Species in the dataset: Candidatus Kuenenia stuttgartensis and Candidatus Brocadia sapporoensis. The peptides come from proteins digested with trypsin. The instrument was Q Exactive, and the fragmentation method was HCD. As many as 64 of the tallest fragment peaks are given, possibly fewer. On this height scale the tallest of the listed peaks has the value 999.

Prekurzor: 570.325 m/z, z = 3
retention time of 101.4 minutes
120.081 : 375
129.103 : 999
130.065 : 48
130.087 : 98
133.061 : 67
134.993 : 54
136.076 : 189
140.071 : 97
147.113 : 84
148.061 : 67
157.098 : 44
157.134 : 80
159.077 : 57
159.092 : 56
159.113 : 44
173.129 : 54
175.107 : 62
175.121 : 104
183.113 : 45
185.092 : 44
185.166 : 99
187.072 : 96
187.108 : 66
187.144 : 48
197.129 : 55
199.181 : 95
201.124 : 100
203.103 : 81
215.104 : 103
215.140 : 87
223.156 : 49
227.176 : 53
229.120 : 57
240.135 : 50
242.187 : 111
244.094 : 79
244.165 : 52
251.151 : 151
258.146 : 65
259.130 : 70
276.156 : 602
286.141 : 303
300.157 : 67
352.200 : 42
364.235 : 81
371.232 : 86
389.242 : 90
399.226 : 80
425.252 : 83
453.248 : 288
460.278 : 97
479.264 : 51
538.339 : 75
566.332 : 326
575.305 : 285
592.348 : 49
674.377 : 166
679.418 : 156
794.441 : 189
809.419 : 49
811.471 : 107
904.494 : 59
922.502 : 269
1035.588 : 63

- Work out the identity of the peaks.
  148.06,y1 +E
276.16,y2 +K
389.24,y3 +I
460.28,y4 +A
575.31,y5 +D
674.38,y6 +V
203.10,b2 +TT
453.25,b4 +LH
566.33,b5 +I
679.42,b6 +I
794.44,b7 +D
922.50,b8 +Q
1035.59,b9 +L
258.15,y2-H2O
259.13,y2-NH3
371.23,y3-H2O
185.09,b2-H2O
904.49,b8-H2O
175.11,a2
425.25,a4
538.34,a5
286.14,internal-VDA
300.16,internal-DAI
352.20,internal-TLH
364.24,internal-LHI
399.23,internal-LVDA
479.26,internal-HIID

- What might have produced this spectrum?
  TTLHIIDQLVDAIKE (99%)

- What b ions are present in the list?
  b2, b4, b5, b6, b7, b8 and b9.

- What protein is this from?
  Putative methanol dehydrogenase regulatory protein (moxR, Q1PVI8, Kuenenia stuttgartiensis), residues 320 to 334.

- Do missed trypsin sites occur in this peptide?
  1 found, after K14.

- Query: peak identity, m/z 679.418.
  m/z 679.418 = b6; the first 6 residues (TTLHII), charge 1+.